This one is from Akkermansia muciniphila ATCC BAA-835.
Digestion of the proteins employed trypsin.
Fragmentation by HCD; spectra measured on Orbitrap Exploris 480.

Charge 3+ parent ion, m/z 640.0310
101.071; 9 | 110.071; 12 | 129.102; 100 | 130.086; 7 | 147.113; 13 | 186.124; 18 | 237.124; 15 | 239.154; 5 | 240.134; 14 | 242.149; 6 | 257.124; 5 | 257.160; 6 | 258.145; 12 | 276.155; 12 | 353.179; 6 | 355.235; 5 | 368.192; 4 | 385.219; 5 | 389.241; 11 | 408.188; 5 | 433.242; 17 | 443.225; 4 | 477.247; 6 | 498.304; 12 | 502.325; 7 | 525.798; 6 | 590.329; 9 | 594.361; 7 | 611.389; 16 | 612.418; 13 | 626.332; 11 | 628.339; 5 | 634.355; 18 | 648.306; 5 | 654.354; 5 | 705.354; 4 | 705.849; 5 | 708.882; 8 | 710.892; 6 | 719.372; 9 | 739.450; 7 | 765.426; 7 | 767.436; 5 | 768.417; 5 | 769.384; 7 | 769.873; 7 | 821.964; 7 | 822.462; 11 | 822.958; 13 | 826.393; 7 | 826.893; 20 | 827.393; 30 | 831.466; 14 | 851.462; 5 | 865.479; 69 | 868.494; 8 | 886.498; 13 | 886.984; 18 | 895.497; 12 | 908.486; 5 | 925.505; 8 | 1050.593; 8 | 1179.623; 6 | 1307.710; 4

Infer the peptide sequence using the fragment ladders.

The precursor ion at m/z 640.0310 carries charge 3+, so its neutral mass is 1917.071 Da.

The y ions, taken from the C-terminus, build up from water plus a proton (19.018):
y1 147.113: +128.095 = K
y2 276.155: +129.042 = E
y3 389.241: +113.086 = L/I
y4 502.325: +113.084 = L/I
y6 768.417: +266.092 = possibly C + Y, or E + H
y7 865.479: +97.062 = P
y9 1050.593: +185.114 = possibly G + K
y10 1179.623: +129.030 = E
Remainder from the last y ion to MH+: 738.46 = an unresolved gap

b series, N-terminal end first, starting from the mass of a proton (1.007):
b2 257.160: +256.153 = possibly K + Q
b3 385.219: +128.059 = Q
b4 498.304: +113.085 = L/I
b5 611.389: +113.085 = L/I
b6 739.450: +128.061 = Q
b7 868.494: +129.044 = E
b8 925.505: +57.011 = G

The complement of y 865.479 lies 128.10 from b 925.505: K

Putting the steps together: (256.153 Da)QLLQEGKP(266.092 Da)LLEK. This is not a full sequence. L = Leu or Ile.

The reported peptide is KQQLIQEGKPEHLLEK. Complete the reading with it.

- KQ: calculated 256.154, observed 256.153
- EH: calculated 266.102, observed 266.092
The whole peptide comes to 1917.068 Da, against 1917.071 measured.

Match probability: 99%
Interpreted peaks: 101.07 Imm-Q; 110.07 Imm-H; 129.10 y1-18; 130.09 y1-17; 147.11 y1; 186.12 int GK; 239.15 b2-18; 240.13 b2-17; 242.15 int QL; 257.12 int QQ; 257.16 b2; 258.15 y2-18; 276.16 y2; 355.24 int QLI; 368.19 b3-17; 385.22 b3; 389.24 y3; 433.24 y7^2+; 443.23 int QEGK; 477.25 int PEHL; 498.30 b4; 502.33 y4; 525.80 y9^2+; 590.33 y10^2+; 594.36 b5-17; 611.39 b5; 634.36 precursor-17^3+; 654.35 y11^2+; 708.88 b12^2+; 710.89 y12^2+; 719.37 int PEHLLE; 739.45 b6; 765.43 b13^2+; 767.44 y13^2+; 768.42 y6; 821.96 b14^2+; 822.46 y14-18^2+; 822.96 y14-17^2+; 831.47 y14^2+; 851.46 b7-17; 865.48 y7; 868.49 b7; 886.50 b15^2+; 886.98 y15-17^2+; 895.50 y15^2+; 908.49 b8-17; 925.51 b8; 1050.59 y9; 1179.62 y10; 1307.71 y11